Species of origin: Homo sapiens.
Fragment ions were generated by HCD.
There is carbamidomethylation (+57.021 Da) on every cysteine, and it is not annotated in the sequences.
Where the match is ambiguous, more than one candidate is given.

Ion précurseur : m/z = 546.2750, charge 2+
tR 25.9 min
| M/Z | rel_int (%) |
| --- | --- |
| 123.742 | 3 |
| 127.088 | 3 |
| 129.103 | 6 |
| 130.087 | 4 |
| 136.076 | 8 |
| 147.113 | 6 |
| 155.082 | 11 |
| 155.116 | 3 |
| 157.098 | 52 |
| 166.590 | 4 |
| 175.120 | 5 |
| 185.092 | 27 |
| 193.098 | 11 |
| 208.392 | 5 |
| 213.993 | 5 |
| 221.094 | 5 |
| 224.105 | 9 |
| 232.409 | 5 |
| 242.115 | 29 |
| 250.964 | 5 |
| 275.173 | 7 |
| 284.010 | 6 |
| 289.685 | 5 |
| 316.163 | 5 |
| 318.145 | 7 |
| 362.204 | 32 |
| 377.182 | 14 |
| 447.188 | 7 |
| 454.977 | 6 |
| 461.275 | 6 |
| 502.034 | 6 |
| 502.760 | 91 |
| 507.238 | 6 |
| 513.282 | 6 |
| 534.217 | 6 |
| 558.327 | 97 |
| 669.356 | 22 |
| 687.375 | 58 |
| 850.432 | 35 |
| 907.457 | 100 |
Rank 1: SPGYEPVSGAK, probability 0.99
Modifications: none; Calculated monoisotopic mass: 1090.5295 Da; Error: +5.5 ppm; Share of listed intensity explained: 88%; Observed mass: 1090.535 Da
Identified fragments: 907.457 (y9), 558.327 (y6), 502.760 (y10 2+), 687.375 (y7), 157.098 (a2), 850.432 (y8), 362.204 (y4), 242.115 (b3), 185.092 (b2), 669.356 (y7-H2O), 193.098 (internal GY-CO), 155.082 (internal PG), 224.105 (b3-H2O), 136.076 (Y immonium), 275.173 (y3), 447.188 (internal PGYE), 318.145 (internal PGY), 461.275 (y5), 129.103 (y1-H2O), 534.217 (b5), 147.113 (y1), 221.094 (internal GY), 130.087 (y1-NH3), 127.088 (internal PG-CO)